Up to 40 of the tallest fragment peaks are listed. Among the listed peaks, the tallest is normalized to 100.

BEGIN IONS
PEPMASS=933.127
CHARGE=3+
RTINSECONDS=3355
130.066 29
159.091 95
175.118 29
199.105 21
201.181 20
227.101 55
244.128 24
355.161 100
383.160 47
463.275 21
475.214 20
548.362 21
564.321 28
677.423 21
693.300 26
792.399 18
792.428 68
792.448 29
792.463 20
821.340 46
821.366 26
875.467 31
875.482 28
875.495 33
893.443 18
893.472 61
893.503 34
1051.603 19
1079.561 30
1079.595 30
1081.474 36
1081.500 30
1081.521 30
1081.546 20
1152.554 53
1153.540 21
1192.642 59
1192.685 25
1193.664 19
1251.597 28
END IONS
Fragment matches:
159.091,immonium W
175.118,y1
199.105,int(PE-CO)
227.101,int(PE)
355.161,int(PEQ)
463.275,b2
475.214,y4
564.321,b3
677.423,b4
693.300,y6
792.448,b5
821.366,y7
875.482,b6-H2O
893.503,b6
1079.561,b7
1081.500,y9
1152.554,y10
1153.540,y10 iso1
1192.642,b8
1193.664,b8 iso1
1251.597,y11
ID: [iTRAQ8plex]-SATLDTWLPEQVAFIQSMGNER
Reliability: 99%
Other possibilities: n/a
Modifications: an iTRAQ 8-plex tag on the N-terminus | Calculated mass: 2796.4059 Da | Intensity explained: 57% | Bond coverage: 14 of 21

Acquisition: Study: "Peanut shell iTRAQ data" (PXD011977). Sample species: Arachis hypogaea. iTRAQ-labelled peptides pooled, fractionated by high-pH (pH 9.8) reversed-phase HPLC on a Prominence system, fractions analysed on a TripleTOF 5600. Experimental condition: run type: fraction series; material: shell; extract: high-pH reversed-phase peptide fraction; itraq channels: mixed treatment conditions. Proteins were cut into peptides with trypsin. Spectra were acquired on TripleTOF 5600.